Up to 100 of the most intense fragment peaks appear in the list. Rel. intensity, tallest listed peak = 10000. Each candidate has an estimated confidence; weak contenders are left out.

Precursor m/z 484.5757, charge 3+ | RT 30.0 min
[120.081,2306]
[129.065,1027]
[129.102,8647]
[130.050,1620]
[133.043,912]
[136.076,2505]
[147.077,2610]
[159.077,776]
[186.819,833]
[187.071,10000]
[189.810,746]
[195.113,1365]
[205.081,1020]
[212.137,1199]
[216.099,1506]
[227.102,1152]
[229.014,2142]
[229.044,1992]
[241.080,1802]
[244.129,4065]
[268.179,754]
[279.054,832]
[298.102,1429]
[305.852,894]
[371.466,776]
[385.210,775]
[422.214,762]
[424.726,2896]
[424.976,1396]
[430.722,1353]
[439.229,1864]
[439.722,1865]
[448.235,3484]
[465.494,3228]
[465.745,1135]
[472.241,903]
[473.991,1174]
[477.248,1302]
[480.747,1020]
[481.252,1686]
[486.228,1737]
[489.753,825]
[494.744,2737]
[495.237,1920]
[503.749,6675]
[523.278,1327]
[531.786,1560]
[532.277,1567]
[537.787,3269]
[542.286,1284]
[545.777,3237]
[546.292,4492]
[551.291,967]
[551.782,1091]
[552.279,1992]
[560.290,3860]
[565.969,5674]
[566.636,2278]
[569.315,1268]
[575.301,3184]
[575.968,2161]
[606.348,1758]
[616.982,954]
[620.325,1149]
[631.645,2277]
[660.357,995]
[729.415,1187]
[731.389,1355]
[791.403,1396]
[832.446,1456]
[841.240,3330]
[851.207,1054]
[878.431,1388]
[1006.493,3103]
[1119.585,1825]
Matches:
#1 KREFTESQLQEG (0.90)
PTMs: none; Elemental formula: C61H98N18O23; Theoretical neutral mass: 1450.7052 Da; Bond coverage: 5 of 11; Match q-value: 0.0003; Protein match: Transgelin (TAGLN, Q01995); Taxon: Homo sapiens; Measured neutral mass: 1450.705 Da
Annotation: 120.081: F immonium, 187.071: y2-H2O, 205.081: y2, 268.179: b2-NH3, 430.722: b7-H2O²⁺, 439.722: b7²⁺, 494.744: b8-H2O²⁺, 495.237: b8-NH3²⁺, 503.749: b8²⁺, 551.291: b9-H2O²⁺, 551.782: b9-NH3²⁺, 560.290: b9²⁺, 791.403: b6, 878.431: b7, 1006.493: b8, 1119.585: b9

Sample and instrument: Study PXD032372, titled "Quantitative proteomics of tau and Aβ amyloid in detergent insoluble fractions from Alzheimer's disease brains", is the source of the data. Biological source: Homo sapiens. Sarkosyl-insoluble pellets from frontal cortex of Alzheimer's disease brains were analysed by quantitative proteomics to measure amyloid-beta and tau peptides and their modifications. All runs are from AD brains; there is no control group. Sample details: material: frontal cortex; clinical group: Alzheimer's disease. Proteolysis: Lys-N. Instrument: Orbitrap Eclipse; fragmentation: HCD.